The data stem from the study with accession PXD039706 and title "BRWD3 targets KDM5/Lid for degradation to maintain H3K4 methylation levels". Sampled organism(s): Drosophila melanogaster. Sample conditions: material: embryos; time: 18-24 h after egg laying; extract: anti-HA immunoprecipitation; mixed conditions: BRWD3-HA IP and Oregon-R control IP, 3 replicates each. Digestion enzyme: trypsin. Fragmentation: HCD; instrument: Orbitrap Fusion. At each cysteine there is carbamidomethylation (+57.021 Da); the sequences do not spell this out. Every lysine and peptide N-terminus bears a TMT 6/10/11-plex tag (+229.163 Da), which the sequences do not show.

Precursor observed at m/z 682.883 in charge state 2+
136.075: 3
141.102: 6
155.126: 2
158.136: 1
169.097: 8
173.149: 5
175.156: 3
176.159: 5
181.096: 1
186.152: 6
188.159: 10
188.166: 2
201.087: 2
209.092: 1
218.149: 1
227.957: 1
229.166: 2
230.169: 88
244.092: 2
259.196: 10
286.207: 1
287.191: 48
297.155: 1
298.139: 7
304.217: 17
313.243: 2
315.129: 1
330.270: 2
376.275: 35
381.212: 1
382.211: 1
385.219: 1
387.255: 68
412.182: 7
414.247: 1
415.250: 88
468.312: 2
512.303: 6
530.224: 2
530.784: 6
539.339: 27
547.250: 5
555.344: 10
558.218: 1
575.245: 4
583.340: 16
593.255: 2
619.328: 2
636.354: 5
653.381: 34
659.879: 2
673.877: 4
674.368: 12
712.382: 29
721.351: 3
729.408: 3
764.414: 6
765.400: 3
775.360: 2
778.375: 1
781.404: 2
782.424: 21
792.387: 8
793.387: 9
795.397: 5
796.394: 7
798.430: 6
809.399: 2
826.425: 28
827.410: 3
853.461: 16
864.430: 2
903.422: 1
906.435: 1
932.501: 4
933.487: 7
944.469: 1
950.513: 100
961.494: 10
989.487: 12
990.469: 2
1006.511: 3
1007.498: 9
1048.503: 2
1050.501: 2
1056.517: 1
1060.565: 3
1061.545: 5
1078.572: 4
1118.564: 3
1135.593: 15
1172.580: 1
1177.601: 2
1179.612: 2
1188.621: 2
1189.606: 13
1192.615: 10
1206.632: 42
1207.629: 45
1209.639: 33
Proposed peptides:
1. GQPAENYK (99%)
Chemical formula: C55[13C]8H99N13[15N]2O18
Explained intensity: 70%
Cleavages seen: 7 of 7
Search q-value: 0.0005
Specificity: one end was not made by the enzyme
Stretches of unproven order: none
Matched peaks: 376.275 y1; 539.339 y2; 653.381 y3; 782.424 y4; 853.461 y5; 950.513 y6; 1078.572 y7; 287.191 b1; 415.250 b2; 512.303 b3; 583.340 b4; 712.382 b5; 826.425 b6; 989.487 b7; 636.354 y3-NH3; 764.414 y4-H2O; 765.400 y4-NH3; 932.501 y6-H2O; 933.487 y6-NH3; 1060.565 y7-H2O; 1061.545 y7-NH3; 530.784 y7-H2O++; 809.399 b6-NH3; 259.196 a1; 387.255 a2; 555.344 a4; 798.430 a6; 961.494 a7; 673.877 prec-H2O++; 674.368 prec-NH3++; 141.102 internal PA-CO; 169.097 internal PA; 201.087 internal AE; 244.092 internal EN; 297.155 internal QPA; 298.139 internal PAE; 315.129 internal AEN; 412.182 internal PAEN; 575.245 internal PAENY; 136.075 immonium Y; 230.169 tag ion